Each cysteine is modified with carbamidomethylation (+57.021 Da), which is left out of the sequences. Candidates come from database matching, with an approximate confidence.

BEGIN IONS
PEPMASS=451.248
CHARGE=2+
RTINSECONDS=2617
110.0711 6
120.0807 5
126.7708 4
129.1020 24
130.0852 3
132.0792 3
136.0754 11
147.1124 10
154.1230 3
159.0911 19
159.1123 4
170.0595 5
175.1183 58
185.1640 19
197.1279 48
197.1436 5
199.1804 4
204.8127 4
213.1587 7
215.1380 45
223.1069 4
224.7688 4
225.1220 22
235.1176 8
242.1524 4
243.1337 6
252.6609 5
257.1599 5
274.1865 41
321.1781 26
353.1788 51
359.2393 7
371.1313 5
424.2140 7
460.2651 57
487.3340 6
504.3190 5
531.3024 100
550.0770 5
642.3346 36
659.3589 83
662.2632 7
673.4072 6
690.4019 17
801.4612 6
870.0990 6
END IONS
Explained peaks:
immonium W: 159.0911
y1: 175.1183
a2: 215.1380
b2-H2O: 225.1220
b2: 243.1337
y2-NH3: 257.1599
y2: 274.1865
b3-H2O: 353.1788
b4-H2O: 424.2140
y3: 460.2651
y4: 531.3024
y5-NH3: 642.3346
y5: 659.3589
ID: ELQAWVR
Probability correct: 0.98
Not ruled out: n/a
Mods: none | Elemental formula: C41H64N12O11 | Measured neutral mass: 900.481 Da | Residues the ladder does not order: E1-L2

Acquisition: Sample source (organism): Homo sapiens. The fragmentation method was HCD.